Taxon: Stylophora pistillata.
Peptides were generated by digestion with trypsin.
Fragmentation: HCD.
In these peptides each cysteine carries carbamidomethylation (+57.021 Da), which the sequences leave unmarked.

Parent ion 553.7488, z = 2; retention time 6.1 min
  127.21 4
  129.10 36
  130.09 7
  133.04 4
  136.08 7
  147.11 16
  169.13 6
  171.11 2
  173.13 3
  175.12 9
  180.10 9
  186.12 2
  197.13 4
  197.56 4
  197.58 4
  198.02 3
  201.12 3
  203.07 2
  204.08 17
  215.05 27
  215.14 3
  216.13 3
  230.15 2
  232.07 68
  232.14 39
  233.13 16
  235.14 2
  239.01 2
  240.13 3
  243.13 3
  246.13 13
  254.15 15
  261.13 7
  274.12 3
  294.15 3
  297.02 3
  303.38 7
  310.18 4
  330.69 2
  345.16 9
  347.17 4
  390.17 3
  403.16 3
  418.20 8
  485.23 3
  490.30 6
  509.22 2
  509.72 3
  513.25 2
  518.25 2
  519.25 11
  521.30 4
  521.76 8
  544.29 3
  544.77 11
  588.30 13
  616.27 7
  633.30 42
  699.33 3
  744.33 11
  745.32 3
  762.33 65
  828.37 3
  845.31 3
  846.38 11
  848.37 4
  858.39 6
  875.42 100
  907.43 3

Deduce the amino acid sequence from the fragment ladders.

Given a precursor m/z of 553.7488 and a charge of 2+, the neutral mass equals 1105.483 Da.

y ladder (C-terminus first), start = water + proton (19.018):
y1 175.12: +156.10 = R
y2 232.14: +57.02 = G
y3 347.17: +115.03 = D
y4 418.20: +71.03 = A
y5 519.25: +101.05 = T
y6 633.30: +114.05 = N
y7 762.33: +129.03 = E
y8 875.42: +113.09 = L/I
Between the last y ion and the whole peptide (MH+): 231.07 = a gap (could be A + C(+57.02), in either order)

b ions read from the N-terminal end; the starting point is a proton (1.007):
b2 232.07: +231.06 = a gap (could be A + C(+57.02), in either order)
b3 345.16: +113.09 = L/I

What the steps support is [gap 231.06]LENTADGR; they leave the rest open. Mass does not tell L from I, so L stands for either.

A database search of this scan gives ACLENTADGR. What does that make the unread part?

AC(+57.02) accounts for the 231.06 gap (calc. 231.068).
Peptide mass: 1105.482 Da (calculated).

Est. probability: 99%
Annotated peaks:
133.04  immonium C(cam)
175.12  y1
204.08  a2
215.14  internal LE-CO
232.07  b2
232.14  y2
243.13  internal LE
246.13  internal CL-CO
274.12  internal CL
345.16  b3
347.17  y3
403.16  internal CLE
418.20  y4
509.22  y9-H2O(2+)
509.72  y9-NH3(2+)
519.25  y5
616.27  y6-NH3
633.30  y6
744.33  y7-H2O
745.32  y7-NH3
762.33  y7
858.39  y8-NH3
875.42  y8